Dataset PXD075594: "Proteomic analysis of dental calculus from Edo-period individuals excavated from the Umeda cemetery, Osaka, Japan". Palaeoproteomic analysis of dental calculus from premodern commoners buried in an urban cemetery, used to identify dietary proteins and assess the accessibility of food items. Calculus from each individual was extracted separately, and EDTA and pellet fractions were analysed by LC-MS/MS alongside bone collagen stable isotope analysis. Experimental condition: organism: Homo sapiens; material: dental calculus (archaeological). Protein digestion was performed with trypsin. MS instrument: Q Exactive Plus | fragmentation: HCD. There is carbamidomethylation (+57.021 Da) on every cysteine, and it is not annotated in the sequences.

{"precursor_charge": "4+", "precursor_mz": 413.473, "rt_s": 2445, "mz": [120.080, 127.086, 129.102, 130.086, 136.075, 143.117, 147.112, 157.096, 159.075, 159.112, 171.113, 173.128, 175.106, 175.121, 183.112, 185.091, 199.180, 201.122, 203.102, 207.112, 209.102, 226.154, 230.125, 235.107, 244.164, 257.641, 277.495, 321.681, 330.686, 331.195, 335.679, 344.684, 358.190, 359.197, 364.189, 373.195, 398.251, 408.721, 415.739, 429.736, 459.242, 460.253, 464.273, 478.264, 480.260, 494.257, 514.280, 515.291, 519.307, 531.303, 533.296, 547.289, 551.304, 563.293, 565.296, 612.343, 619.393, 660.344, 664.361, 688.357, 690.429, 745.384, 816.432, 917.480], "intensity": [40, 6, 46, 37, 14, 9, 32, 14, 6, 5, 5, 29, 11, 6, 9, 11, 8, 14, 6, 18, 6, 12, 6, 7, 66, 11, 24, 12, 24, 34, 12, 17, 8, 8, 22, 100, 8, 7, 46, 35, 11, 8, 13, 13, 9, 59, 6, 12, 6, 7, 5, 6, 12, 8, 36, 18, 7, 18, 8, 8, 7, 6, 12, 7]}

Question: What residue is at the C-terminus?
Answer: K = lysine.

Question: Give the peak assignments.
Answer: 147.112 is y1+, 244.164 is y2+, 331.195 is y3+, 478.264 is y4+, 565.296 is y5+, 664.361 is y6+, 464.273 is b4+, 551.304 is b5+, 688.357 is b6+, 344.684 is b6++, 230.125 is b6+++, 745.384 is b7+, 373.195 is b7++, 429.736 is b8++, 494.257 is b9++, 129.102 is y1-H2O+, 130.086 is y1-NH3+, 226.154 is y2-H2O+, 157.096 is y3-H2O++, 460.253 is y4-H2O+, 547.289 is y5-H2O+, 120.080 is b2-NH3++, 533.296 is b5-H2O+, 335.679 is b6-H2O++, 364.189 is b7-H2O++, 143.117 is internal VA-CO, 171.113 is internal VA, 185.091 is internal SP, 207.112 is internal SF-CO, 209.102 is internal AH, 235.107 is internal SF

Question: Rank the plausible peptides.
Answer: RVAHSHGIEVSFSPK
Assignment confidence: secure, 99%
Other contenders: n/a

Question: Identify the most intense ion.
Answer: The peak at m/z 373.195 is assigned to b7++, which represents the first 7 residues (RVAHSHG), charge 2+.